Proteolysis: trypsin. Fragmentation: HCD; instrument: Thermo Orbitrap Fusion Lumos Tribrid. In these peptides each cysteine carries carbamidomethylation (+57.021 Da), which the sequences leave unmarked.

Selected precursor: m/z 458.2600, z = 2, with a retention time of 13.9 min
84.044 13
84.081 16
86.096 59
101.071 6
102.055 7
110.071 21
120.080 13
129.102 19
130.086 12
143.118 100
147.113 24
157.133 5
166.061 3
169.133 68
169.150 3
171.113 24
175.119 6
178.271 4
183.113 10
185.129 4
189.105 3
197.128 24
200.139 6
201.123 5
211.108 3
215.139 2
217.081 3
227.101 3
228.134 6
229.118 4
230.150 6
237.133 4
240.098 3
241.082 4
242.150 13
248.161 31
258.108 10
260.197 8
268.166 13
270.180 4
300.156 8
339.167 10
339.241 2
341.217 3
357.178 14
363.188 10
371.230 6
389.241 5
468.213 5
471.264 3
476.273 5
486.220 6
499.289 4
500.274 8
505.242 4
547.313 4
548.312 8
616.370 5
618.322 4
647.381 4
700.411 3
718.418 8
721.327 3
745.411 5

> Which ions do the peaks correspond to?
- y1 +K, 147.113
- y2 +I, 260.197
- y3 +E, 389.241
- y5 +VQ, 616.370
- y6 +E, 745.411
- b2 +GI, 171.113
- b3 +E, 300.156
- y1-H2O, 129.102
- y1-NH3, 130.086
- y3-H2O, 371.230
- y4-H2O, 499.289
- y4-NH3, 500.274
- a2, 143.118
- int. EVQ-H2O, 339.167
- int. EVQ, 357.178
- int. EVQE, 486.220
- E-H2O immonium, 84.044
- K-NH3 immonium, 84.081
- L/I immonium, 86.096
- Q immonium, 101.071
- E immonium, 102.055

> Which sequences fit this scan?
GIEVQEIK, firm